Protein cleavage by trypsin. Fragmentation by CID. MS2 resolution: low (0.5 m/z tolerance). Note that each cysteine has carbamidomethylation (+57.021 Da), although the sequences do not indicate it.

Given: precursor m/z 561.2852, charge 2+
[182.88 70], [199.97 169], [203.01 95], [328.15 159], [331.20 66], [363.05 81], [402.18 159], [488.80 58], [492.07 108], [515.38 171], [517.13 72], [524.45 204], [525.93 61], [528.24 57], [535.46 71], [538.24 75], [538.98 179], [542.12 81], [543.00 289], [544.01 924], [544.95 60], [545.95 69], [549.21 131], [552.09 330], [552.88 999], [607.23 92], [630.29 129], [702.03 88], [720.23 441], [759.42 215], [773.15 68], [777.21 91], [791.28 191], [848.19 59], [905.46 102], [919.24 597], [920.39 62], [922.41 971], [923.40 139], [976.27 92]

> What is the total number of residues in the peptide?
9 residues.

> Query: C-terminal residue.
Arginine [R].

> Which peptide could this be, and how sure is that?
AQYEEVARR (confidence 90%)

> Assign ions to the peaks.
b2-NH3 182.88
b2 199.97
y2 331.20
b3 363.05
y3 402.18
b4 492.07
y8 2+ 525.93
prec-H2O 2+ 552.09
y5 630.29
b6 720.23
y6 759.42
b7-H2O 773.15
b7 791.28
y7-NH3 905.46
y7 922.41
y7 M+1 923.40

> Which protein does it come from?
Keratin, type II cuticular Hb4 (KRT84, Q9NSB2), residues 339 to 347.

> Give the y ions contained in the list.
y2, y3, y5, y6, y7 and y8.

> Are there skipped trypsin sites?
1, on the C-terminal side of R8.